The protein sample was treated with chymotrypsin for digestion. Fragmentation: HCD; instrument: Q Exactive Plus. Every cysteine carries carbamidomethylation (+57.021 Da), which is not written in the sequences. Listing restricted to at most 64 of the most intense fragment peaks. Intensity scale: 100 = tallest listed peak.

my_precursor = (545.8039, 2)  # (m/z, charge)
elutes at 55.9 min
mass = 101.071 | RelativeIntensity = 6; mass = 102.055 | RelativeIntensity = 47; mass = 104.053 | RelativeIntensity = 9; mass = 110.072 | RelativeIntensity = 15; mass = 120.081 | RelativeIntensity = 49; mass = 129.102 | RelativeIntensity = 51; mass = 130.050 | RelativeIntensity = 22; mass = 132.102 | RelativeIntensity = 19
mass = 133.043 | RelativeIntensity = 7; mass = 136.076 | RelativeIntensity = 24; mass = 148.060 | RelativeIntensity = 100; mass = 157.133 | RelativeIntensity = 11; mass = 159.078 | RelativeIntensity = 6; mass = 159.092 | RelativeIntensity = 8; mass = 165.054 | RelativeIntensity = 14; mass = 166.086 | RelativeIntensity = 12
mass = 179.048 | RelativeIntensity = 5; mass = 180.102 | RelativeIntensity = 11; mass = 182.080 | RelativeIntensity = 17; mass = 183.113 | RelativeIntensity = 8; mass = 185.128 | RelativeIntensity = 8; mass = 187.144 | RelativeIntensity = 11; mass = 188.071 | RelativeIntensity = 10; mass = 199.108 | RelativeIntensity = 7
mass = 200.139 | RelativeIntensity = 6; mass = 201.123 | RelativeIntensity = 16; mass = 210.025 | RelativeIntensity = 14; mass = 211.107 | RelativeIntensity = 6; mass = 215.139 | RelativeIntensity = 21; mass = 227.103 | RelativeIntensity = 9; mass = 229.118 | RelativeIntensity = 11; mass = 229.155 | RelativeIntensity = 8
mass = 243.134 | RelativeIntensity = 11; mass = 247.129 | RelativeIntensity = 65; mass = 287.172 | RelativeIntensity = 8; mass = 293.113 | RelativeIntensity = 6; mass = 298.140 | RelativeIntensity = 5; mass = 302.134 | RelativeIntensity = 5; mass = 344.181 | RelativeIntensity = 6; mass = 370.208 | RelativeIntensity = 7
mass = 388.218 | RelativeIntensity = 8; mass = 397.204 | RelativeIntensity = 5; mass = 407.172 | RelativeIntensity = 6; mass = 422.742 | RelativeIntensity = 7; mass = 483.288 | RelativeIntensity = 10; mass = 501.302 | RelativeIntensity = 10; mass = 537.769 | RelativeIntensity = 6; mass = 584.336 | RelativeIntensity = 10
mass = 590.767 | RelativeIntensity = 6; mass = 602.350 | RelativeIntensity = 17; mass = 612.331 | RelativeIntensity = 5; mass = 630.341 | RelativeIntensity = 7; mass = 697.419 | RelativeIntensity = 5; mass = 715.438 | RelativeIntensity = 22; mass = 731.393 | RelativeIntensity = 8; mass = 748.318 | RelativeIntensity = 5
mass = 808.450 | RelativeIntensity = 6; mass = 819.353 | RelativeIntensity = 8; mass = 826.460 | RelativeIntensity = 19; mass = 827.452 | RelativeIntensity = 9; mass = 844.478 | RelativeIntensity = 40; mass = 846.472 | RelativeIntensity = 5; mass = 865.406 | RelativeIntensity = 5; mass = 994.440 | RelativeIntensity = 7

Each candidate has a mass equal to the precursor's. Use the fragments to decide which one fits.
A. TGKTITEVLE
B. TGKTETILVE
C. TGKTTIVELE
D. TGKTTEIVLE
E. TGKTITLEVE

E, sequence TGKTITLEVE. The matched b and y ions number 7 for A, 8 for B, 5 for C, 6 for D and 10 for E.

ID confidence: near certain, 99%
Annotated peaks: [(102.055, "imm. E"), (130.050, "y1-H2O"), (148.060, "y1"), (159.078, "b2"), (187.144, "int TI-CO"), (215.139, "int TI"), (229.118, "y2-H2O"), (243.134, "int LE"), (247.129, "y2"), (287.172, "b3"), (344.181, "int TLE"), (370.208, "b4-H2O"), (388.218, "b4"), (422.742, "b8 2+"), (483.288, "b5-H2O"), (501.302, "b5"), (584.336, "b6-H2O"), (602.350, "b6"), (697.419, "b7-H2O"), (715.438, "b7"), (826.460, "b8-H2O"), (827.452, "b8-NH3"), (844.478, "b8")]